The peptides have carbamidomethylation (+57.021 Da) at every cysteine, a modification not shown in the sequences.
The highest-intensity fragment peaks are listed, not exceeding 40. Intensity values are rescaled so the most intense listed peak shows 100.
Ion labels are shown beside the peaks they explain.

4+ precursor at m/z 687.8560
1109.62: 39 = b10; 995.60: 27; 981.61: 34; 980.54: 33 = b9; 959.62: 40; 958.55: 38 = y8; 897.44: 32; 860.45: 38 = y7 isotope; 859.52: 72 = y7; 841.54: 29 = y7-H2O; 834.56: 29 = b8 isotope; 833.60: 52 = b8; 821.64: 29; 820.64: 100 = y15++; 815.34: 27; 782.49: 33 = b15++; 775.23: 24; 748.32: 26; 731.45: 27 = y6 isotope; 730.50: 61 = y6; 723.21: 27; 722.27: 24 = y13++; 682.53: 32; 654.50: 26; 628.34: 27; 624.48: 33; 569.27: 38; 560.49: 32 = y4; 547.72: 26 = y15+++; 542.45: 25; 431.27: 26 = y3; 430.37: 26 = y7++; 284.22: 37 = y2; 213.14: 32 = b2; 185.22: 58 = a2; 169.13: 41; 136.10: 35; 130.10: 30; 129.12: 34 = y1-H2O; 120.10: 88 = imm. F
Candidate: LVDPHVTAFEPVSNGNLVEGLEFHK
Conf.: 99%
Theoretical neutral mass: 2747.3919 Da; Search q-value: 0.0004; Neutral mass: 2747.395 Da; Order taken from the database: L1-V2, D3-A8, P11-V12, S13-G15, N16-L17, G20-L21, H24-K25

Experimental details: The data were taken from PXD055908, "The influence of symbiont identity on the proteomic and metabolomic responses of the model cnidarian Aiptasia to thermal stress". Sample origin: Exaiptasia diaphana. Sample conditions: material: host tissue fraction (symbionts removed). For digestion, trypsin was used. Spectra were acquired by HCD fragmentation; the instrument was Orbitrap Fusion Lumos. Fragment masses are of low resolution, good to about 0.5 m/z.